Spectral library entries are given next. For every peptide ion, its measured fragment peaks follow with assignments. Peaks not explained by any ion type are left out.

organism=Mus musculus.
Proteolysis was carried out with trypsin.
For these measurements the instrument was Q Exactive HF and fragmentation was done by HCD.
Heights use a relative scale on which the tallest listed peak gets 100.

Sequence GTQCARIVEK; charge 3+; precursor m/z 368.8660
101.071	29	Q immonium
102.055	25	E immonium
129.102	93	y1-18
130.087	78	y1-17
131.082	67	a2
141.066	39	b2-18
147.113	100	y1
159.077	35	b2
258.144	45	y2-18
276.157	9	y2
287.135	24	b3
358.225	8	y6^2
362.863	49	precursor-18^3
409.733	39	y7^2
464.758	25	y8-18^2
465.250	74	y8-17^2
473.762	32	y8^2
P(correct): 99%

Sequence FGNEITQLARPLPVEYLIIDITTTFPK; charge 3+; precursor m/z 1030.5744
120.081	39	F immonium
129.102	11	y1-18
136.076	24	Y immonium
147.113	15	y1
169.134	12	internal PV-28
197.129	14	internal PV
205.097	9	b2
226.155	10	y2-18
244.093	16	internal NE
244.166	64	y2
277.154	8	internal YL
301.114	9	internal GNE
319.140	21	b3
326.171	31	internal PVE
357.176	8	internal NEI
391.234	28	y3
420.188	11	a4
431.156	8	b4-17
448.183	39	b4
489.234	19	internal PVEY
492.282	15	y4
533.272	16	a5
536.309	10	internal PLPVE
544.239	10	b5-17
561.267	19	b5
593.331	19	y5
602.317	14	internal PVEYL
670.870	12	b12^2
671.373	12	b12^2 isotope
694.378	28	y6
699.373	8	internal PLPVEY
715.405	8	internal PVEYLI
768.936	10	b14^2
807.462	30	y7
833.454	43	b15^2
903.460	9	b8
906.475	8	b16-17^2
914.986	33	b16^2
922.488	69	y8
963.012	9	b17-17^2
971.528	19	b17^2
1035.574	100	y9
1058.612	11	y18^2
1094.130	20	y19^2
1130.597	38	b10
1148.657	70	y10
1214.694	14	y21^2
1261.741	26	y11
1265.228	45	y22^2
1312.742	8	a12
1321.758	16	y23^2
1340.735	42	b12
1424.809	12	y12
1553.838	8	y13
P(correct): 99%